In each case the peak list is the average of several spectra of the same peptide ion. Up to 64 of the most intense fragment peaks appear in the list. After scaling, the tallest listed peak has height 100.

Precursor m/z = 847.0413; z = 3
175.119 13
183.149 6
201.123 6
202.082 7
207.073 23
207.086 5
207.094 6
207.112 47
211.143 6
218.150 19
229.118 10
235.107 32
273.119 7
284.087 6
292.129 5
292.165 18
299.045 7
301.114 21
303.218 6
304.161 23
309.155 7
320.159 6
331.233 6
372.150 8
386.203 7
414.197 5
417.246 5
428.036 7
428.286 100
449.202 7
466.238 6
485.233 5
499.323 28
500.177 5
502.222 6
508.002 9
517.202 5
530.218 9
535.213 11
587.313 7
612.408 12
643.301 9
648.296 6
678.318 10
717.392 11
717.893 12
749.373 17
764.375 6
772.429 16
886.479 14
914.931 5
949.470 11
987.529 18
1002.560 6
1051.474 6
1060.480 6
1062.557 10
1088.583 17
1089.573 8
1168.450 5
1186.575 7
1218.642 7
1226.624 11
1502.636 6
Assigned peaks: int(PL-CO) 183.149, y2-NH3 201.123, int(SN) 202.082, a2 207.112, int(PL) 211.143, y2 218.150, int(DI) 229.118, b2 235.107, int(SNA) 273.119, b3 292.129, int(GQD) 301.114, y3 331.233, int(AGQD) 372.150, int(GQDI) 414.197, y4 428.286, y5 499.323, b5-H2O 517.202, b5 535.213, y6 612.408, b6 648.296, y8 886.479, y9 987.529, y10 1088.583, y10 iso1 1089.573, y12-H2O 1502.636
Candidate: YAGQDIVSNAS[+79.9663]C[+162.0528]TTNC[+57.0215]LAPLAK
P(correct): 0.50
Not ruled out: YAGQDIVS[+79.9663]NASC[+162.0528]TTNC[+57.0215]LAPLAK, 0.45

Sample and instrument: Taxon: Escherichia coli. These are HCD spectra.